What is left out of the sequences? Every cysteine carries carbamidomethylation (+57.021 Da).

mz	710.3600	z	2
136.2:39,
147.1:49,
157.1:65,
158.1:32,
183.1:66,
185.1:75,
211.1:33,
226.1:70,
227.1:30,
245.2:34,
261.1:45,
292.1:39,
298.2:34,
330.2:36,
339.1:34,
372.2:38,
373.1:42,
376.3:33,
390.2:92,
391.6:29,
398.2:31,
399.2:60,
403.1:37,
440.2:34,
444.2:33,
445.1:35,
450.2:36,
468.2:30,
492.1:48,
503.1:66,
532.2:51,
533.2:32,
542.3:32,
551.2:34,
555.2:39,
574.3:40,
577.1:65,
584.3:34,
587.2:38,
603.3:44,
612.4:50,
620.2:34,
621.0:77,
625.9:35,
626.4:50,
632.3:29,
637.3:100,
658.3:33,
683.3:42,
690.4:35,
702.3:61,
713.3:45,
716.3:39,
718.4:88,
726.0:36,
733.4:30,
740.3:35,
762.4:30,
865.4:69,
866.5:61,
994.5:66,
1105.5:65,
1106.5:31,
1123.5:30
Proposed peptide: SPLQEYQAIENK
Confidence in the match: 99%
Mods: none; Mass error: +0.9 ppm; Intensity explained: 23%; Protein's organism: Trichodesmium erythraeum; Neutral mass: 1418.705 Da; Order taken from the database: S1-P2, A8-I9
Fragment matches: y3 = 390.2; b2 = 185.1; y7 = 865.4; y8 = 994.5; a2 = 157.1; y6 = 702.3; y1 = 147.1; y2 = 261.1; y5 = 574.3; b5 = 555.2; Imm-Y = 136.2; b3 = 298.2

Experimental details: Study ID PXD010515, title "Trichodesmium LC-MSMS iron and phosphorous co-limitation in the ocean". Taxonomy: Trichodesmium erythraeum IMS101. Sample conditions: strain: IMS101. Protease for the digest: trypsin. Mass spectrometer used: Orbitrap Fusion. Expect fragment mass errors of up to 0.5 m/z.